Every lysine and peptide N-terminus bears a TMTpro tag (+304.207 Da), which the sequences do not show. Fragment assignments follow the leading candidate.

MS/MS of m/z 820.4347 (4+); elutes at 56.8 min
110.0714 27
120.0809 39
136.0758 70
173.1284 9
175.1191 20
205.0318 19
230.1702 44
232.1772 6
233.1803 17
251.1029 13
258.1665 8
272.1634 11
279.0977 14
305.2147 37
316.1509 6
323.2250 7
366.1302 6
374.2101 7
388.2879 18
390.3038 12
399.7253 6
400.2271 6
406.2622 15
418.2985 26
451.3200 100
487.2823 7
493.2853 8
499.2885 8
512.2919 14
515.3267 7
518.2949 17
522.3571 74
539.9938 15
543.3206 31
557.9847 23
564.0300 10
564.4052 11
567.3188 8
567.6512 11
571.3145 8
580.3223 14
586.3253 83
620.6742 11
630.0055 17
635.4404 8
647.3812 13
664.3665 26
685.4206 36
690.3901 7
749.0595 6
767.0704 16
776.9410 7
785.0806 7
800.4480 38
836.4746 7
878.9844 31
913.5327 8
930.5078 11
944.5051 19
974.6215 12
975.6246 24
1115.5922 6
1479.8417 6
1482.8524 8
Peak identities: y1 (451.3200), y2 (522.3571), y3 (685.4206), y4 (800.4480), y5 (913.5327), y7 (1115.5922), b1 (406.2622), b2 (543.3206), b2++ (272.1634), b3 (690.3901), b4++ (374.2101), b7++ (647.3812), b9+++ (499.2885), b10++ (776.9410), b10+++ (518.2949), b11+++ (567.3188), b12++ (878.9844), b12+++ (586.3253), b13++ (944.5051), b13+++ (630.0055), a2 (515.3267), internal-YD-CO (251.1029), internal-YD (279.0977), internal-DSL (316.1509), internal-YDS (366.1302), H immonium (110.0714), F immonium (120.0809), Y immonium (136.0758), tag ion (305.2147), b11+++ 13C (567.6512)
Best hit: THFGGGKTTGFGMIYDSLDYAK
Assignment confidence: 0.99
Other possibilities: nothing close
Formula: C131[13C]21H231N29[15N]6O42S
Intensity explained: 63%
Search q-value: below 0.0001
Source protein: Small ribosomal subunit protein eS24 (RPS24, P62847)
Measured neutral mass: 3277.710 Da
Residues the ladder does not order: G5-K7, I14-Y15, D16-S17

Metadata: The biological source of the sample is Homo sapiens. Sample conditions: strain: LNCaP; material: nuclear lysate. Proteolysis was carried out with trypsin. For these measurements the instrument was Orbitrap Exploris 480 and fragmentation was done by HCD.